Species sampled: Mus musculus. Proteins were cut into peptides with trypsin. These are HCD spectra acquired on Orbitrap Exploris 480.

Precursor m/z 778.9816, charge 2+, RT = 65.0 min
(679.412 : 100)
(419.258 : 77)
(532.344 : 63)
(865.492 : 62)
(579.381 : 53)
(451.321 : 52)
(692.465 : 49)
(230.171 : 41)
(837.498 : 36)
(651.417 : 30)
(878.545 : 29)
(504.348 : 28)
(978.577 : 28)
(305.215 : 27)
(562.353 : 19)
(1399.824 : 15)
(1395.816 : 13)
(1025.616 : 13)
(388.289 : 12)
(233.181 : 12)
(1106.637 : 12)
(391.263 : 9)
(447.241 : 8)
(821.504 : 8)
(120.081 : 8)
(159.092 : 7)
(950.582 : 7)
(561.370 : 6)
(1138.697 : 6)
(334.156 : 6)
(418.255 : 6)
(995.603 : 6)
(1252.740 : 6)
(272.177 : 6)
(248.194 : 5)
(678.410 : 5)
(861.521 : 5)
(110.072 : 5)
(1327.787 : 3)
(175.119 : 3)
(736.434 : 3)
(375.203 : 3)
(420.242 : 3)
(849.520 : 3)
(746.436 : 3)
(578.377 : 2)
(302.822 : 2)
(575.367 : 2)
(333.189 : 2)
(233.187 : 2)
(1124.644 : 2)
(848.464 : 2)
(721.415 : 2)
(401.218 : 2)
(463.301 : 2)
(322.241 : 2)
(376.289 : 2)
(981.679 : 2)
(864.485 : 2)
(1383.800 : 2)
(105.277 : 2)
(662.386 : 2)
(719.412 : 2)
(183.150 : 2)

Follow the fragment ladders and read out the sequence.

The 2+ precursor at m/z 778.9816 corresponds to a neutral mass of 1555.949 Da.

y ions, from the C-terminus, starting at water plus a proton (19.018):
y1 451.321: +432.303 = K(+304.21)
y2 579.381: +128.060 = Q
y3 692.465: +113.084 = L/I
y4 878.545: +186.080 = W
y5 1025.616: +147.071 = F
y6 1138.697: +113.081 = L/I
MH+ - last y ion: 418.26 = N with the terminal +304.21

With a proton (1.007) as the starting point, the b ladder from the N-terminus reads:
b1 419.258: +418.251 = N with the terminal +304.21
b2 532.344: +113.086 = L/I
b3 679.412: +147.068 = F
b4 865.492: +186.080 = W
b5 978.577: +113.085 = L/I
b6 1106.637: +128.060 = Q
Step from the final b ion to the whole peptide (MH+ - H2O): 432.31 = K(+304.21)

The peptide that matches is [+304.2071]-NLFWIQK[+304.2071], with a calculated mass of 1555.937 Da. Note that the steps do not separate L from I.

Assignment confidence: confident, 99%
Labelled peaks: 120.081: F immonium | 159.092: W immonium | 305.215: cleaved tag | 334.156: int FW | 391.263: a1 | 419.258: b1 | 447.241: int LFW | 451.321: y1 | 504.348: a2 | 532.344: b2 | 561.370: y2-H2O | 562.353: y2-NH3 | 579.381: y2 | 651.417: a3 | 662.386: b3-NH3 | 679.412: b3 | 692.465: y3 | 837.498: a4 | 848.464: b4-NH3 | 861.521: y4-NH3 | 865.492: b4 | 878.545: y4 | 950.582: a5 | 978.577: b5 | 1025.616: y5 | 1106.637: b6 | 1138.697: y6